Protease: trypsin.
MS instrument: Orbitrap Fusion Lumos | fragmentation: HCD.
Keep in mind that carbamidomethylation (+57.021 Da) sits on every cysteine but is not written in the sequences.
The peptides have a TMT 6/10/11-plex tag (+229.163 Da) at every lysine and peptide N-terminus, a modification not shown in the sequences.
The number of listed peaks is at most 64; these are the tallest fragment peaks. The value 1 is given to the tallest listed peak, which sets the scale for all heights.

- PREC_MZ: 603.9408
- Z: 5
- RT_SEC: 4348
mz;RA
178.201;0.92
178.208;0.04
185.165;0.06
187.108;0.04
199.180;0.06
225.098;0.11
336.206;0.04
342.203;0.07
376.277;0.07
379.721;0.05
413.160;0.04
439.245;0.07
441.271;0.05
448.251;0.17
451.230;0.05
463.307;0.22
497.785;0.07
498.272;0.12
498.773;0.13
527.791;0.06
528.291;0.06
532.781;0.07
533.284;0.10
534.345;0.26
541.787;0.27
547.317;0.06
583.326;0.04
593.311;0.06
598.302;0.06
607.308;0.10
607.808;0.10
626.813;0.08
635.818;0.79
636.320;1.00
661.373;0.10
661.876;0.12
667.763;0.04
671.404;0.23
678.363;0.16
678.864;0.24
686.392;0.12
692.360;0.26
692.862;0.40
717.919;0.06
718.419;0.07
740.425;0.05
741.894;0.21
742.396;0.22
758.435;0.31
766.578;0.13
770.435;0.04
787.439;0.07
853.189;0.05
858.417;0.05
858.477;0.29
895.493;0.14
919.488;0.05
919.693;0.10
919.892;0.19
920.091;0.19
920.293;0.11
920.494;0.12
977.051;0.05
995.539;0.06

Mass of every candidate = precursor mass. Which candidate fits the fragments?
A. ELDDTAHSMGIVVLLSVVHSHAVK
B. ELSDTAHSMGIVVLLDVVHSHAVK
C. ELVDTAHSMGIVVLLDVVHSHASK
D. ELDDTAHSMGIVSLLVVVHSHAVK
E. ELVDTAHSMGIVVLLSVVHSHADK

Choose C, ELVDTAHSMGIVVLLDVVHSHASK.

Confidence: secure
Fragment annotation: 376.277 y1, 463.307 y2, 534.345 y3, 671.404 y4, 336.206 y4^2+, 758.435 y5, 379.721 y5^2+, 895.493 y6, 448.251 y6^2+, 497.785 y7^2+, 547.317 y8^2+, 661.373 y10^2+, 717.919 y11^2+, 686.392 b4, 787.439 b5, 858.477 b6, 995.539 b7, 498.272 b7^2+, 541.787 b8^2+, 607.308 b9^2+, 635.818 b10^2+, 692.360 b11^2+, 741.894 b12^2+, 740.425 y5-H2O, 439.245 y6-H2O^2+, 532.781 b8-H2O^2+, 598.302 b9-H2O^2+, 626.813 b10-H2O^2+, 225.098 int HS, 342.203 int LLD, 413.160 int HSMG, 441.271 int VLLD, 451.230 int DVVH, 498.773 b7^2+ isotope, 607.808 b9^2+ isotope, 636.320 b10^2+ isotope, 661.876 y10^2+ isotope, 692.862 b11^2+ isotope, 718.419 y11^2+ isotope, 742.396 b12^2+ isotope